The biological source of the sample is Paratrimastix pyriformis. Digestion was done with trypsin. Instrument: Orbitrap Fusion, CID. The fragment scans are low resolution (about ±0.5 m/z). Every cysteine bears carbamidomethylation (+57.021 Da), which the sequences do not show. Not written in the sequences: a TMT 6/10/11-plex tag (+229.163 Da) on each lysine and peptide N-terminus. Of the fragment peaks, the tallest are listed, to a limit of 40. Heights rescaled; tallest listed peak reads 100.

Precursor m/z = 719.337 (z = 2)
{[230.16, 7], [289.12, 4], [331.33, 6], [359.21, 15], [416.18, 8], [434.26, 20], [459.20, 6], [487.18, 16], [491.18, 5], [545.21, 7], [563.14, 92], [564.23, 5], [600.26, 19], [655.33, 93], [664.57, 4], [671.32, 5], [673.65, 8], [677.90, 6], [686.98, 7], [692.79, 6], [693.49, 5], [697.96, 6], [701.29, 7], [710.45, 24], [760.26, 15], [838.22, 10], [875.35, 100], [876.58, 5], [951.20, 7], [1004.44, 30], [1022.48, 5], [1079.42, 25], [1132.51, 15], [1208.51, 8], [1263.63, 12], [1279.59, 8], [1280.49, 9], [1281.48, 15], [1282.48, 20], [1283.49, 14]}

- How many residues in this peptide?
  It has 10 residues.

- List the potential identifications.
  EGALCDEQMR
P(correct): 99%

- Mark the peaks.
  289.12	y2-NH3
359.21	b1
434.26	y3
459.20	a3
487.18	b3
545.21	y4-H2O
563.14	y4
564.23	y4 iso1
600.26	b4
710.45	parent-H2O(2+)
760.26	b5
838.22	y6
875.35	b6
951.20	y7
1004.44	b7
1022.48	y8
1079.42	y9
1132.51	b8
1263.63	b9

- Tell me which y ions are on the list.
  y3, y4, y6, y7, y8 and y9.

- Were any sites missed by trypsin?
  Zero.

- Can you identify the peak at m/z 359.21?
  mz=359.21; ion=b1; description=the first residue (E), charge 1+

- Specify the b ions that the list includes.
  b1, b3, b4, b5, b6, b7, b8 and b9.